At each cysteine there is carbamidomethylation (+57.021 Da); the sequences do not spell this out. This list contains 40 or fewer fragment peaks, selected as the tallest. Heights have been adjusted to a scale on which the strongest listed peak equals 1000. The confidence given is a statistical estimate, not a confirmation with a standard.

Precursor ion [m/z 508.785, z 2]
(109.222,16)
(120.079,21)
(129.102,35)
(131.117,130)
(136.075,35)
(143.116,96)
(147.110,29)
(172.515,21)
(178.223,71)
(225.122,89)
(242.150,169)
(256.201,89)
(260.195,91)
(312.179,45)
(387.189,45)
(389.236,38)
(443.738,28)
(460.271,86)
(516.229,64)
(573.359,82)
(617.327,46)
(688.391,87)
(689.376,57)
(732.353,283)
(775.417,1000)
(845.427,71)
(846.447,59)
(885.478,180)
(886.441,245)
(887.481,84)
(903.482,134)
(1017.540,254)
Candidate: LQSDIAELK
Certainty: 99%
Modifications: none
Calculated monoisotopic mass: 1015.5550 Da
Cleavages seen: 8 of 8
From protein: IST1 homolog (Ist1, Q9VRY6)
Protein positions: 110-118
Fragment matches:
- 129.102: y1-18
- 147.110: y1
- 225.122: b2-17
- 242.150: b2
- 260.195: y2
- 389.236: y3
- 443.738: y8-17(2+)
- 460.271: y4
- 573.359: y5
- 688.391: y6
- 775.417: y7
- 885.478: y8-18
- 886.441: y8-17
- 903.482: y8

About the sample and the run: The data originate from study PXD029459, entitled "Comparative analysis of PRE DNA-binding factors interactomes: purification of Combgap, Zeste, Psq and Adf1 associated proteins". The analysed material came from Drosophila melanogaster. Conditions of this sample: strain: S2 cells; material: nuclear extract; extract: immunoprecipitation eluate. Digestion: trypsin. What were the spectra measured on? Orbitrap Fusion Lumos.